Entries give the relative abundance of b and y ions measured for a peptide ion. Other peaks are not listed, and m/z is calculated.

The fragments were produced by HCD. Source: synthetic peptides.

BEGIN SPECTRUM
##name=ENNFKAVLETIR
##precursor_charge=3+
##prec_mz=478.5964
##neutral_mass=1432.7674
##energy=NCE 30
m/z (Th)   int        Annotation
================================
175.1190   150        y1
244.0928   60         b2
288.2030   50         y2
316.1923   40         y5(2+)
389.2507   410        y3
518.2933   849        y4
538.8268   20         y9(2+)
595.8482   60         y10(2+)
631.3774   999        y5
704.3362   60         b6
730.4457   200        y6
801.4828   160        y7
803.4046   60         b7
END SPECTRUM

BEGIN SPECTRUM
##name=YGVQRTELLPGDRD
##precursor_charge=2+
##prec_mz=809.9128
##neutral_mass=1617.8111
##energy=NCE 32
m/z (Th)   int        Annotation
================================
221.0921   150        b2
290.1459   999        y2
320.1605   80         b3
448.2191   50         b4
462.1943   50         y4
559.2471   859        y5
586.3069   70         y10(2+)
604.3202   130        b5
650.3362   50         y11(2+)
672.3311   190        y6
743.3940   450        b13(2+)
785.4152   280        y7
834.4105   290        b7
914.4578   120        y8
947.4945   220        b8
1015.5055  280        y9
1060.5786  739        b9
1329.6797  420        b12
END SPECTRUM

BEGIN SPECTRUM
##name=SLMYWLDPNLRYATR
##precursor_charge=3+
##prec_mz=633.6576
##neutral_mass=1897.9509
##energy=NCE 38
m/z (Th)   int        Annotation
================================
175.1190   70         y1
201.1234   190        b2
332.1638   30         b3
347.2037   10         y3
495.7776   999        y8(2+)
510.2671   30         y4
553.2911   30         y9(2+)
609.8331   60         y10(2+)
702.8727   130        y11(2+)
784.4044   80         y12(2+)
849.9247   30         y13(2+)
990.5479   20         y8
END SPECTRUM

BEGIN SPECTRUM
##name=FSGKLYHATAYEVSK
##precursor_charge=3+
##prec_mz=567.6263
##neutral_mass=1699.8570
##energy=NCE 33
m/z (Th)   int        Annotation
================================
147.1128   939        y1
234.1448   999        y2
235.1077   539        b2
333.2133   440        y3
417.2189   450        b7(2+)
420.2242   40         b4
452.7374   160        b8(2+)
462.2558   280        y4
503.2536   470        y9(2+)
533.3082   90         b5
538.7798   170        b10(2+)
584.7853   120        y10(2+)
620.3115   140        b11(2+)
625.3192   280        y5
641.3273   240        y11(2+)
684.8328   220        b12(2+)
696.3563   460        y6
705.3748   80         y12(2+)
733.8856   500        y13(2+)
777.4016   719        y14(2+)
797.4039   539        y7
833.4304   90         b7
868.4411   579        y8
904.4676   40         b8
1005.5153  290        b9
1076.5524  20         b10
1168.5634  150        y10
1239.6157  20         b11
1281.6473  40         y11
1368.6583  40         b12
END SPECTRUM

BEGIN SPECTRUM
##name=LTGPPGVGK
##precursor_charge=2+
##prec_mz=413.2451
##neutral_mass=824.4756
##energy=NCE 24
m/z (Th)   int        Annotation
================================
147.1128   10         y1
204.1343   20         y2
215.1390   310        b2
277.6685   50         y6(2+)
306.1792   50         y7(2+)
356.7030   70         y8(2+)
360.2242   10         y4
457.2769   70         y5
554.3297   120        y6
611.3511   999        y7
712.3988   360        y8
END SPECTRUM

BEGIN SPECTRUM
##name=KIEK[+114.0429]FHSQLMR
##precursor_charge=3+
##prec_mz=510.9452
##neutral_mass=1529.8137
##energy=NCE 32
m/z (Th)   int        Annotation
================================
175.1190   280        y1
242.1863   30         b2
306.1594   80         y2
371.2289   30         b3
386.2001   170        y6(2+)
419.2435   140        y3
459.7343   70         y7(2+)
492.7667   40         b7(2+)
547.3021   240        y4
556.7960   30         b8(2+)
580.8033   320        y8(2+)
613.3380   40         b9(2+)
634.3341   999        y5
645.3246   669        y9(2+)
701.8666   809        y10(2+)
760.4352   60         b5
771.3930   480        y6
918.4614   410        y7
1160.5994  70         y8
END SPECTRUM

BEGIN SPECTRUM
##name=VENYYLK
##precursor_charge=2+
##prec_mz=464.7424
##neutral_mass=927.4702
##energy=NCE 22
m/z (Th)   int        Annotation
================================
147.1128   110        y1
229.1183   739        b2
260.1969   80         y2
343.1612   60         b3
415.2082   10         y6(2+)
423.2602   80         y3
506.2245   20         b4
586.3235   100        y4
669.2878   20         b5
700.3665   999        y5
782.3719   10         b6
829.4091   529        y6
END SPECTRUM

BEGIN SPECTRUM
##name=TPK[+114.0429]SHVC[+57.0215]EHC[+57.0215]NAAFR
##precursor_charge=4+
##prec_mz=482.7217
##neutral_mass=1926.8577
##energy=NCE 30
m/z (Th)   int        Annotation
================================
175.1190   150        y1
199.1077   50         b2
322.1874   130        y2
333.1719   60         b5(2+)
369.6712   90         y6(2+)
393.2245   250        y3
438.2007   130        y7(2+)
464.2616   230        y4
467.5364   40         y11(3+)
488.8751   80         b11(3+)
496.5471   90         y12(3+)
577.2597   270        y13(3+)
578.3045   230        y5
582.7373   300        y9(2+)
595.7722   80         b9(2+)
609.6107   999        y14(3+)
632.2715   190        y10(2+)
700.8010   90         y11(2+)
738.3351   220        y6
744.3170   230        y12(2+)
875.3941   60         y7
1004.4366  50         y8
END SPECTRUM

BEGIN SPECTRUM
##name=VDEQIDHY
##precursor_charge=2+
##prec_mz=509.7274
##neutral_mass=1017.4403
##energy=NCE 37
m/z (Th)   int        Annotation
================================
182.0812   450        y1
215.1026   80         b2
319.1401   999        y2
434.1670   639        y3
472.2038   40         b4
547.2511   260        y4
675.3097   100        y5
804.3522   40         y6
919.3792   110        y7
END SPECTRUM

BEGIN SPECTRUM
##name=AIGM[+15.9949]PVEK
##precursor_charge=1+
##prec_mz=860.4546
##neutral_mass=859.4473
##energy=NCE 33
m/z (Th)   int        Annotation
================================
147.1128   40         y1
185.1284   50         b2
242.1499   310        b3
276.1554   180        y2
375.2238   60         y3
389.1853   180        b4
472.2766   999        y4
486.2381   30         b5
585.3065   50         b6
619.3120   20         y5
676.3334   90         y6
714.3491   20         b7
END SPECTRUM

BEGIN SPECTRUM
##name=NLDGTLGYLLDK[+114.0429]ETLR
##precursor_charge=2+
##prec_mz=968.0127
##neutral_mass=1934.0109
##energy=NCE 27
m/z (Th)   int        Annotation
================================
175.1190   90         y1
228.1343   190        b2
288.2030   40         y2
343.1612   90         b3
389.2507   100        y3
501.2303   160        b5
518.2933   80         y4
614.3144   110        b6
661.3591   50         y10(2+)
717.9012   70         y11(2+)
760.4312   220        y5
768.4250   70         y12(2+)
796.9358   170        y13(2+)
834.3992   80         b8
854.4492   230        y14(2+)
875.4581   300        y6
910.9913   210        y15(2+)
947.4833   100        b9
988.5422   420        y7
1060.5674  50         b10
1101.6262  529        y8
1264.6896  270        y9
1321.7111  999        y10
1434.7950  320        y11
1535.8428  80         y12
1592.8643  100        y13
1707.8912  90         y14
END SPECTRUM

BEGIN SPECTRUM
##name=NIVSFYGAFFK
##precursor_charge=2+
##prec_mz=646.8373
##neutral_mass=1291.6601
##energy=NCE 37
m/z (Th)   int        Annotation
================================
147.1128   220        y1
228.1343   999        b2
294.1812   450        y2
327.2027   200        b3
441.2496   500        y3
512.2867   180        y4
569.3082   390        y5
732.3715   300        y6
879.4399   150        y7
966.4720   330        y8
1065.5404  260        y9
END SPECTRUM

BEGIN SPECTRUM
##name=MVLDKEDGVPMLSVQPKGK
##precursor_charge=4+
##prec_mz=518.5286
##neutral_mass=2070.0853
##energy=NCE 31
m/z (Th)   int        Annotation
================================
147.1128   125        y1
204.1343   94         y2
215.1446   62         y4(2+)
231.1162   375        b2
332.2292   62         y3
344.2002   62         b3
362.2110   718        y10(3+)
372.2242   94         y7(2+)
428.7662   187        y8(2+)
429.2820   812        y4
494.2864   94         y9(2+)
542.8128   999        y10(2+)
557.3406   125        y5
614.3328   125        y17(3+)
743.4410   562        y7
856.5251   406        y8
888.4131   250        b8
1084.6183  62         y10
END SPECTRUM